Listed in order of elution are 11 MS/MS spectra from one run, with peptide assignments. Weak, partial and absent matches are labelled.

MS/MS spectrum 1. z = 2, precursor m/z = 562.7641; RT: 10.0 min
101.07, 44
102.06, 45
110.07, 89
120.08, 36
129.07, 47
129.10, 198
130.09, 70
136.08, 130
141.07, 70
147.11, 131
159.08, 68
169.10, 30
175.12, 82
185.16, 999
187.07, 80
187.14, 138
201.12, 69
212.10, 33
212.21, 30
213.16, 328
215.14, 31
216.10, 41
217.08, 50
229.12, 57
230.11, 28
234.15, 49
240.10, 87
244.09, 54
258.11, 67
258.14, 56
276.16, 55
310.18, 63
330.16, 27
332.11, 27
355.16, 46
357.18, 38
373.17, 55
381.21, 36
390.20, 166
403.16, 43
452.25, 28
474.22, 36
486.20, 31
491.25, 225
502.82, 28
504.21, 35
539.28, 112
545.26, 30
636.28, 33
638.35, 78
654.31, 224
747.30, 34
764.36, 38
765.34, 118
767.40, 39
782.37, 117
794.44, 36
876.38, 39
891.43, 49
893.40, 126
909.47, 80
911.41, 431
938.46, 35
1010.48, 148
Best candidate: ADGNEVSAAYK (prob. 99%)
Chemical formula: C47H73N13O19
Intensity explained: 20%
Cleavages seen: 9 of 10
Protein match: Transketolase 1 (TKL1, P23254)
Matched peaks: 129.10 (y1-H2O); 147.11 (y1); 136.08 (Imm-Y); 539.28 (y5); 187.07 (b2); 638.35 (y6); 130.09 (y1-NH3); 159.08 (a2); 310.18 (y2); 244.09 (b3); 102.06 (Imm-E); 216.10 (a3); 767.40 (y7); 381.21 (y3); 938.46 (y9); 452.25 (y4)

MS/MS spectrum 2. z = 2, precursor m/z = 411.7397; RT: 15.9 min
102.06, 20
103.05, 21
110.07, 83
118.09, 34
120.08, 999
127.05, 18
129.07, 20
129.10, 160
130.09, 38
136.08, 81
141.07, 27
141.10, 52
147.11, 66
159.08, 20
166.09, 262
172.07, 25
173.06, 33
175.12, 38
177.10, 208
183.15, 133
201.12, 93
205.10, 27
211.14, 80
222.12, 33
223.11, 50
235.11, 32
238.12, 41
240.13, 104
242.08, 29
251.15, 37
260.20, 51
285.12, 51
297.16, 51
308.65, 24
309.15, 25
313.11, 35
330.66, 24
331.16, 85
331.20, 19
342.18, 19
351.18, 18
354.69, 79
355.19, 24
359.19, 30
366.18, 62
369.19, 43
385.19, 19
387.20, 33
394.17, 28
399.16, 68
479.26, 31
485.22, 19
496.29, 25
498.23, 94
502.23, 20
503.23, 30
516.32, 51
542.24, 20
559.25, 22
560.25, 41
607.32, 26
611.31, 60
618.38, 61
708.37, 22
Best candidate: not identified

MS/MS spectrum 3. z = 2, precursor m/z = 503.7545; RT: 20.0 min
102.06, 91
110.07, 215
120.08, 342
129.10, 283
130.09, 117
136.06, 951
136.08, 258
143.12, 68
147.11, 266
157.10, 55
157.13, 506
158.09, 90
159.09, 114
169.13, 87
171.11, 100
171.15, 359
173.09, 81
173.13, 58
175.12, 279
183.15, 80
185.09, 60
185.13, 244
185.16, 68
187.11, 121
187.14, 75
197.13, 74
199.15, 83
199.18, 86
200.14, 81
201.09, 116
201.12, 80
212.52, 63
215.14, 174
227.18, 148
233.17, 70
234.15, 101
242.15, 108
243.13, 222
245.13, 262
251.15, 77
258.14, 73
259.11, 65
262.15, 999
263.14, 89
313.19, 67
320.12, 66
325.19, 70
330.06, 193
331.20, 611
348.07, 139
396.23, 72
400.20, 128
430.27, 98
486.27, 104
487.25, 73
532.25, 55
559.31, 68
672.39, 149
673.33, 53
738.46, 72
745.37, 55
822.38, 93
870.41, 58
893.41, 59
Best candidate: IAGYTTHLM (prob. 65%); or other (prob. 35%)
Matched peaks: 157.13 (a2); 136.08 (Imm-Y); 185.13 (b2); 110.07 (Imm-H); 400.20 (y3); 242.15 (b3); 822.38 (y7); 263.14 (y2); 893.41 (y8)

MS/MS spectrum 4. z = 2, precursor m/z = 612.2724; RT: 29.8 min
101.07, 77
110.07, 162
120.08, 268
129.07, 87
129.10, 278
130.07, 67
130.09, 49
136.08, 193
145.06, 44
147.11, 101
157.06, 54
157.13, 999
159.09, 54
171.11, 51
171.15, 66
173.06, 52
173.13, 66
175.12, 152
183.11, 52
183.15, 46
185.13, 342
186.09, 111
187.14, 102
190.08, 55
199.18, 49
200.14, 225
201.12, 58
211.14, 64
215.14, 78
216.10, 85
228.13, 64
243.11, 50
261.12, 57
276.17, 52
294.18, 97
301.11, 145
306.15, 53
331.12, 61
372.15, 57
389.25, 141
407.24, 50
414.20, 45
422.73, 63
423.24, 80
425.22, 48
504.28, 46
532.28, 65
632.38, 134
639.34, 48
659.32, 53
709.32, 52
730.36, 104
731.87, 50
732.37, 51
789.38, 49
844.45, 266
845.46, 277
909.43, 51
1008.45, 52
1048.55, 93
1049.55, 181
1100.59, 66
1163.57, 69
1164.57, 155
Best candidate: TNDYAAYMFK (prob. 95%)
Chemical formula: C56H78N12O17S
Intensity explained: 21%
Cleavages seen: 7 of 9
Protein match: Glyceraldehyde-3-phosphate dehydrogenase 3 (TDH3, P00359)
Matched peaks: 129.10 (y1-H2O); 120.08 (Imm-F); 136.08 (Imm-Y); 730.36 (y6); 147.11 (y1); 294.18 (y2); 216.10 (b2); 331.12 (b3); 659.32 (y5); 1008.45 (y8); 276.17 (y2-H2O); 130.09 (y1-NH3); 425.22 (y3)

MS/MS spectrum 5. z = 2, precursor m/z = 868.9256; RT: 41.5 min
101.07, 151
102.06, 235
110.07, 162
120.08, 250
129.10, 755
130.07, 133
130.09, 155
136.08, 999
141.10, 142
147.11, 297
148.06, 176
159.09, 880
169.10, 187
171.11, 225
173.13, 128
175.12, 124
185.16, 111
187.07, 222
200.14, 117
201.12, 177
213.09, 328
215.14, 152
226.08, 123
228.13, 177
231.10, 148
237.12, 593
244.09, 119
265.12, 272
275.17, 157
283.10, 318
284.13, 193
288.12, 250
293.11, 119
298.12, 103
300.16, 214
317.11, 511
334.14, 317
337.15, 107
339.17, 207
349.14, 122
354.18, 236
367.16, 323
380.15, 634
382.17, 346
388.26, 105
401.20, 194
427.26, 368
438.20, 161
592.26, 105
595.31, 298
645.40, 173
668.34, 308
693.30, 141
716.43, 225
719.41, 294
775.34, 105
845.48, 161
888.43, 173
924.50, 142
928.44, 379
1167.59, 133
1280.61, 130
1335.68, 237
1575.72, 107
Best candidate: TYDITSKPPATVEWE (prob. 50%); or other (prob. 50%)
Matched peaks: 136.08 (Imm-Y); 159.09 (Imm-W); 380.15 (b3); 237.12 (a2); 928.44 (y8); 334.14 (y2); 595.31 (internal-PPATVE); 265.12 (b2); 102.06 (Imm-E); 401.20 (internal-ATVE); 148.06 (y1)

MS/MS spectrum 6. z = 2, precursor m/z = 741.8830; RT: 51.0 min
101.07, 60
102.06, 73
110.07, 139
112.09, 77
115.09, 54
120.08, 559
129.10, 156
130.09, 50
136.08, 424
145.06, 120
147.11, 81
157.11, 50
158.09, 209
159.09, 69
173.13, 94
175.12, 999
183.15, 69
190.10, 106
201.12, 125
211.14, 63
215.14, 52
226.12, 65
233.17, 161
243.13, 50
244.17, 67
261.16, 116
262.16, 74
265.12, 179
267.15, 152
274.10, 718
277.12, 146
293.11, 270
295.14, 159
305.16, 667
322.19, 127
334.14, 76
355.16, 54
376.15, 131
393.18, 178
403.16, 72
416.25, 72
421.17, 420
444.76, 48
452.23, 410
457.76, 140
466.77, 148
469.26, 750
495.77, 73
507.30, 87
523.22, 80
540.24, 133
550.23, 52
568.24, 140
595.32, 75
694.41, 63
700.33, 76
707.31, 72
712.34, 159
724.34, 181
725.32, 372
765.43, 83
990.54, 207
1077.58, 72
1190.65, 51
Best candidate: YELSPQAVSSFVR (prob. 99%)
Chemical formula: C67H103N17O21
Intensity explained: 32%
Cleavages seen: 6 of 12
Protein match: Proteasome subunit beta type-4 (PRE1, P22141)
Matched peaks: 175.12 (y1); 120.08 (Imm-F); 136.08 (Imm-Y); 293.11 (b2); 158.09 (y1-NH3); 990.54 (y9); 265.12 (a2); 765.43 (y7); 112.09 (Imm-R-NH3); 700.33 (b6-H2O); 595.32 (y5); 495.77 (y9^2); 102.06 (Imm-E); 1077.58 (y10); 101.07 (Imm-Q); 1190.65 (y11); 157.11 (y1-H2O)

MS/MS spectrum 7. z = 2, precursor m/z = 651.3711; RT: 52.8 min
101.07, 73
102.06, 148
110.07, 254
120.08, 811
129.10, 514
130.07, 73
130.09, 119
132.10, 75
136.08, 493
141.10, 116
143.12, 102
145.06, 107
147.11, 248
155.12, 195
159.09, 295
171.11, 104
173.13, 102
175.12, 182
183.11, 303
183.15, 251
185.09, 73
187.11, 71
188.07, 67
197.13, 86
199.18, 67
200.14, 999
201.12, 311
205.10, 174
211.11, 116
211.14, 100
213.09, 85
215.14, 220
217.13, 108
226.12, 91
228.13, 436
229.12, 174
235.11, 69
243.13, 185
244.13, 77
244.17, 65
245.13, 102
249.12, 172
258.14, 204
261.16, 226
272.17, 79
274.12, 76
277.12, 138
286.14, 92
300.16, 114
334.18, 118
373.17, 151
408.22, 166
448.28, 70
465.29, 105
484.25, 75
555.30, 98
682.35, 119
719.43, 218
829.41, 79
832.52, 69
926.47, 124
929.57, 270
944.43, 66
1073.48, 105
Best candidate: SGLDPIGTLSTLK (prob. 90%)
Chemical formula: C57H100N14O20
Intensity explained: 19%
Cleavages seen: 7 of 12
Protein match: T-complex protein 1 subunit epsilon (CCT5, P40413)
Matched peaks: 129.10 (y1-H2O); 929.57 (y9); 147.11 (y1); 719.43 (y7); 258.14 (b3); 373.17 (b4); 130.09 (y1-NH3); 145.06 (b2); 465.29 (y9^2); 448.28 (y4); 832.52 (y8)

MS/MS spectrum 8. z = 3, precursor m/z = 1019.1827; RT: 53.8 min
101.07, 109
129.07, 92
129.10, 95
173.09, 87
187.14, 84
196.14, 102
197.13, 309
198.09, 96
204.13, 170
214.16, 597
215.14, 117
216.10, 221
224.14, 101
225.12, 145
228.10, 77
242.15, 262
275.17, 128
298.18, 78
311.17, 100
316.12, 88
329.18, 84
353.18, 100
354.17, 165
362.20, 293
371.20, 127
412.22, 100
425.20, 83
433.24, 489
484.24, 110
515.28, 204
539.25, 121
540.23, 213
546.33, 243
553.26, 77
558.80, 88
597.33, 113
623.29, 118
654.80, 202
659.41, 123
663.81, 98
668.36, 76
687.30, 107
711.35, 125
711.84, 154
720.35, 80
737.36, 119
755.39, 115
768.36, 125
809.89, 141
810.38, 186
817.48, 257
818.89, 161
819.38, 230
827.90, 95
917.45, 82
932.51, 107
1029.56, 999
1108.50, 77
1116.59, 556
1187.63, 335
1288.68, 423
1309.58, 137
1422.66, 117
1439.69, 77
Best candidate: QIEADFIGHNSNINTLTASPDGTLIASAGK (prob. 99%)
Chemical formula: C131H211N37O47
Intensity explained: 87%
Cleavages seen: 16 of 29
Protein match: Small ribosomal subunit protein RACK1 (ASC1, P38011)
Matched peaks: 1029.56 (y11); 214.16 (a2); 1116.59 (y12); 433.24 (y5); 1288.68 (y14); 1187.63 (y13); 197.13 (internal-TL-H2O); 362.20 (y4); 242.15 (b2); 817.48 (y9); 546.33 (y6); 819.38 (b15-NH3^2); 216.10 (internal-NT); 540.23 (b5-NH3); 515.28 (y11^2); 654.80 (b12-H2O^2); 204.13 (y2); 354.17 (b3-NH3); 818.89 (b15-H2O^2); 711.84 (b13-NH3^2); 225.12 (b2-NH3); 1309.58 (b12-NH3); 275.17 (y3); 768.36 (b14-H2O^2); 711.35 (b13-H2O^2); 659.41 (y7); 539.25 (b5-H2O); 215.14 (internal-TL); 1422.66 (b13-NH3); 597.33 (internal-PDGTLI); 484.24 (internal-PDGTL); 101.07 (a1); 687.30 (b6-NH3); 932.51 (y10); 224.14 (b2-H2O); 311.17 (internal-INT-H2O); 353.18 (b3-H2O); 663.81 (b12^2); 198.09 (internal-NT-H2O); 129.10 (y1-H2O); 827.90 (b15^2); 129.07 (internal-AG); 558.80 (y12^2); 316.12 (internal-EAD); 173.09 (y4-NH3^2); 329.18 (internal-INT); 187.14 (internal-TL-CO); 425.20 (b4-NH3); 720.35 (b13^2); 1108.50 (b10-NH3); 1439.69 (b13)

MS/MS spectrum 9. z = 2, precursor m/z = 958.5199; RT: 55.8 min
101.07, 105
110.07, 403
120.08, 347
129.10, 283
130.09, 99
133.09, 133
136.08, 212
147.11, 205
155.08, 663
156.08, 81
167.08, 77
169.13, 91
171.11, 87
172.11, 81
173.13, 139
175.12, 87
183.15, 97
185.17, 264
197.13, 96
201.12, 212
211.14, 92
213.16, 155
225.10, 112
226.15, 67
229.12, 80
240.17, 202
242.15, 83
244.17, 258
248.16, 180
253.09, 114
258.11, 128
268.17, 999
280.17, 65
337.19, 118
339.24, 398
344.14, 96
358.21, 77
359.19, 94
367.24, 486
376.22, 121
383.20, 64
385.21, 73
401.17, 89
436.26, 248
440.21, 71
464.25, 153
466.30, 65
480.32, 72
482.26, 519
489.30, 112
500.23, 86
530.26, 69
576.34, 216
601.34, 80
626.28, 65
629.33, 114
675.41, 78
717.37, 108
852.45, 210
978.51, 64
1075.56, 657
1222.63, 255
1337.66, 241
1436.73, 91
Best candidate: VLPGLVDFPSSEVSLQTK (prob. 99%)
Chemical formula: C87H142N20O28
Intensity explained: 57%
Cleavages seen: 13 of 17
Protein match: Inosine-5'-monophosphate dehydrogenase 3 (IMD3, P50095)
Matched peaks: 268.17 (internal-LPG); 1075.56 (y10); 482.26 (internal-PGLVD); 367.24 (b4); 339.24 (a4); 120.08 (Imm-F); 129.10 (y1-H2O); 185.17 (a2); 1222.63 (y11); 1337.66 (y12); 576.34 (y5); 852.45 (y16^2); 147.11 (y1); 248.16 (y2); 213.16 (b2); 376.22 (y3); 629.33 (internal-PGLVDF); 489.30 (y4); 101.07 (Imm-Q); 130.09 (y1-NH3); 359.19 (y3-NH3); 1436.73 (y13); 401.17 (internal-PSSE); 675.41 (y6); 358.21 (y3-H2O); 385.21 (internal-GLVD); 480.32 (b5); 978.51 (y9)

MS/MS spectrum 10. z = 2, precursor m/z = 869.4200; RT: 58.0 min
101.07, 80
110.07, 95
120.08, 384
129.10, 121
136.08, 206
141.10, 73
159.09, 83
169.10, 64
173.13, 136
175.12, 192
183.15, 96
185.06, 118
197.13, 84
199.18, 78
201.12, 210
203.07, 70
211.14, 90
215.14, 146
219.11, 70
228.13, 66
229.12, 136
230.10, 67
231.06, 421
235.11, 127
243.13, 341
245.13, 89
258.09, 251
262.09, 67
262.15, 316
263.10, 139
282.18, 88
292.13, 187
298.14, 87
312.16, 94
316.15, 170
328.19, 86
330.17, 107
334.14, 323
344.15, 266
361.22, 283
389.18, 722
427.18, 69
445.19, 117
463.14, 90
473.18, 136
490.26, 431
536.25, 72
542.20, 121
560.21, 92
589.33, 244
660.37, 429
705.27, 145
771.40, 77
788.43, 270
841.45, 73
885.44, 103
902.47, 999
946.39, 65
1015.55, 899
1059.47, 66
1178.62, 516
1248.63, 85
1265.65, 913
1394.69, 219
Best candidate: N(deam)DLESYLNQAVEVSR (prob. 99%)
Chemical formula: C73H116N20O29
Intensity explained: 67%
Cleavages seen: 13 of 14
Protein match: Multifunctional protein URA2 (URA2, P07259)
Matched peaks: 902.47 (y8); 1265.65 (y11); 1015.55 (y9); 1178.62 (y10); 490.26 (y4); 660.37 (y6); 231.06 (b2); 243.13 (internal-LE); 262.15 (y2); 361.22 (y3); 788.43 (y7); 344.15 (b3); 589.33 (y5); 1394.69 (y12); 201.12 (internal-DL-CO); 136.08 (Imm-Y); 175.12 (y1); 316.15 (a3); 215.14 (internal-LE-CO); 705.27 (b6-H2O); 229.12 (internal-DL); 445.19 (internal-DLES); 330.17 (internal-LES); 885.44 (y8-NH3); 312.16 (internal-LES-H2O); 245.13 (y2-NH3); 328.19 (internal-VEV); 1248.63 (y11-NH3); 101.07 (Imm-Q); 771.40 (y7-NH3); 203.07 (a2); 228.13 (internal-LN)

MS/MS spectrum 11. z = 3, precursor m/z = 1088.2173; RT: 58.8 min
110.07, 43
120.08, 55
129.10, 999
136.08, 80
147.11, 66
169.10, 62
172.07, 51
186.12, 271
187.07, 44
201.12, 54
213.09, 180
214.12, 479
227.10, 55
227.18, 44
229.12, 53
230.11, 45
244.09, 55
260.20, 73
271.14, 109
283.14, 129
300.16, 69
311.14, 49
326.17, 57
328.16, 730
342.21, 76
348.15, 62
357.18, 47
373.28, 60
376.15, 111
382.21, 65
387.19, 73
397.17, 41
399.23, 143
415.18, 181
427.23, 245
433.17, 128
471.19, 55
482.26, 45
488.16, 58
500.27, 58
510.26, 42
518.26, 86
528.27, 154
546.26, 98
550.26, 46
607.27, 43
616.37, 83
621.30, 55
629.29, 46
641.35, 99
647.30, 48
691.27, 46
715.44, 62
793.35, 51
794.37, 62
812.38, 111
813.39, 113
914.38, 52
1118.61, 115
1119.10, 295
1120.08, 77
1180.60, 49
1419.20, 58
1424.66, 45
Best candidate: (cam)-VGNVGEDDAIPEVSHAGDVSTTLQVVNELLK (prob. 40%); or other (prob. 60%)
Matched peaks: 129.10 (a1); 328.16 (b3); 214.12 (b2); 186.12 (a2); 427.23 (b4); 415.18 (internal-DDAI); 399.23 (a4); 271.14 (internal-GNV); 616.37 (y5); 260.20 (y2); 147.11 (y1); 715.44 (y6); 373.28 (y3); 326.17 (internal-PEV); 621.30 (internal-PEVSHA); 227.10 (internal-PE); 244.09 (internal-NE); 201.12 (internal-EV-CO); 229.12 (internal-EV); 914.38 (b9); 172.07 (internal-GN); 311.14 (b3-NH3); 357.18 (internal-NEL); 550.26 (internal-PEVSH); 227.18 (internal-LL); 187.07 (internal-GE); 110.07 (Imm-H)

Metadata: Organism of origin: Saccharomyces cerevisiae. The sample: material: affinity-purified protein complexes from cell lysate; medium: YPD rich medium; time: grown to OD600 1.0; extract: anti-FLAG or IgG bead affinity purification, on-bead trypsin digest. The digest was prepared with trypsin. Instrument = Q Exactive HF; fragmentation = HCD.